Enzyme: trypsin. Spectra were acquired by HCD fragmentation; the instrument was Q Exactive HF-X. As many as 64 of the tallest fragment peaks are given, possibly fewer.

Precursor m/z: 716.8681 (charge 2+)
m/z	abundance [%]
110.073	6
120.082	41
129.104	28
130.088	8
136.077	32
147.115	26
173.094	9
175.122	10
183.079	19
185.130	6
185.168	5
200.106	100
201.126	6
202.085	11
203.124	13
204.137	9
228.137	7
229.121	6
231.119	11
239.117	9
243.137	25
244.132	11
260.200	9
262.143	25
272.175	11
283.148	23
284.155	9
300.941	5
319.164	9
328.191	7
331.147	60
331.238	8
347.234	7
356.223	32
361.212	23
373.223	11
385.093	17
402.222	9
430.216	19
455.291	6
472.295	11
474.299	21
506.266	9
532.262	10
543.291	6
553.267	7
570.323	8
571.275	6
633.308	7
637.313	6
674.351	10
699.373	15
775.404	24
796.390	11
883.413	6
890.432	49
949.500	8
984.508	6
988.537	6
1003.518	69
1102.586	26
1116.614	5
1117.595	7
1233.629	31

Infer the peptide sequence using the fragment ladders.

Precursor at m/z 716.8681 and 2+, hence neutral mass 1431.722 Da.

y ladder, starting at 19.018 for water plus a proton, read from the C-terminus:
y1 175.122: +156.104 = R
y2 272.175: +97.053 = P
y3 373.223: +101.048 = T
y4 472.295: +99.072 = V
y6 674.351: +202.056 = a gap that fits D + S (order open)
y7 775.404: +101.053 = T
y8 890.432: +115.028 = D
y9 1003.518: +113.086 = L/I
y10 1102.586: +99.068 = V
y11 1233.629: +131.043 = M
Intact peptide (MH+) less the final y ion: 199.10 = a gap that fits A + Q (order open)

b ions in order from the N-terminus, measured from a proton (1.007):
b2 200.106: +199.099 = a gap that fits A + Q (order open)
b3 331.147: +131.041 = M
b4 430.216: +99.069 = V

So far the sequence reads [199.099]MVLDT[202.056]VTPR, with masses in place of the unread parts. L stands for leucine or isoleucine, which have the same mass.

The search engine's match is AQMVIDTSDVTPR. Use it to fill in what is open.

Gap 199.099 -> AQ (199.096)
Gap 202.056 -> SD (202.059)
The whole peptide comes to 1431.703 Da, against 1431.722 measured.

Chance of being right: 0.99
Ion assignments:
y1 175.122
b2-NH3 183.079
b2 200.106
int(VT) 201.126
int(MV-CO) 203.124
int(ID) 229.121
int(MV) 231.119
y2 272.175
int(VID) 328.191
b3 331.147
y3 373.223
a4 402.222
b4 430.216
y4 472.295
y6 674.351
y7 775.404
y8 890.432
y9 1003.518
y10 1102.586
y11 1233.629